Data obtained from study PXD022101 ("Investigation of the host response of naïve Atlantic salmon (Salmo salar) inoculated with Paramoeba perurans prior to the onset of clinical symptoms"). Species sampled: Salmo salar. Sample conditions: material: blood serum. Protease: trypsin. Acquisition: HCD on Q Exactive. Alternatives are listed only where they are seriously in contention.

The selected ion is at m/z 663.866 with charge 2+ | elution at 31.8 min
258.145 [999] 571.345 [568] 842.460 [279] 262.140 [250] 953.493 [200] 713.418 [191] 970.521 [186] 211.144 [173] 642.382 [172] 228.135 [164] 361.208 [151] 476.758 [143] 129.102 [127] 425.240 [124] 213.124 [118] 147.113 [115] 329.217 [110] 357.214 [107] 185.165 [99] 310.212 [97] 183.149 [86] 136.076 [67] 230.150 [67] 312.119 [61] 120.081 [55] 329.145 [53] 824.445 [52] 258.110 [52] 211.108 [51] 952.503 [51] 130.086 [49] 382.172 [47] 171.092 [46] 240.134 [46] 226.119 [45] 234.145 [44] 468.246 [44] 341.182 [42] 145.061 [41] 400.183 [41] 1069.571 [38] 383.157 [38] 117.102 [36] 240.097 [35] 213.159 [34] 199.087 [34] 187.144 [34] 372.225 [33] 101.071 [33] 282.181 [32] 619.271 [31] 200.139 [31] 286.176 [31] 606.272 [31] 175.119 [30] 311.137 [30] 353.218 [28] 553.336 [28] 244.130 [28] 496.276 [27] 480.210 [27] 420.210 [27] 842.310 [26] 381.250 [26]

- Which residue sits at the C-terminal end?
  It is lysine (K).

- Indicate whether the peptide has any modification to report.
  No, none to report.

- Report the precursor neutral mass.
  The m/z less the proton mass (1.00728), all multiplied by 2, is 1325.717 Da.

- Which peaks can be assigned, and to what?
  y1 +K 147.113, y2 +D 262.140, y3 +V 361.208, y5 +PL 571.345, y6 +A 642.382, y7 +A 713.418, y8 +E 842.460, y9 +Q 970.521, b2 +SG 145.061, b3 +L 258.145, b4 +V 357.214, y1-H2O 129.102, y1-NH3 130.086, y2-H2O 244.130, y5-H2O 553.336, y8-H2O 824.445, y9-H2O 952.503, y9-NH3 953.493, y9-H2O^2 476.758, b3-H2O 240.134, b5-NH3 468.246, a3 230.150, a4 329.217, internal PL-CO 183.149, internal LV-CO 185.165, internal VQ-CO 200.139, internal PL 211.144, internal LV 213.159, internal VQ 228.135, internal QE-H2O 240.097, internal QE 258.110, internal APL 282.181, internal PLV 310.212, internal QEA-H2O 311.137, internal QEA 329.145, internal AAPL 353.218, internal APLV 381.250, internal QEAA 400.183, internal PLVD 425.240, immonium Q 101.071

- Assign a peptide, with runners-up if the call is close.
  #1 SGLVQEAAPLVDK (0.99)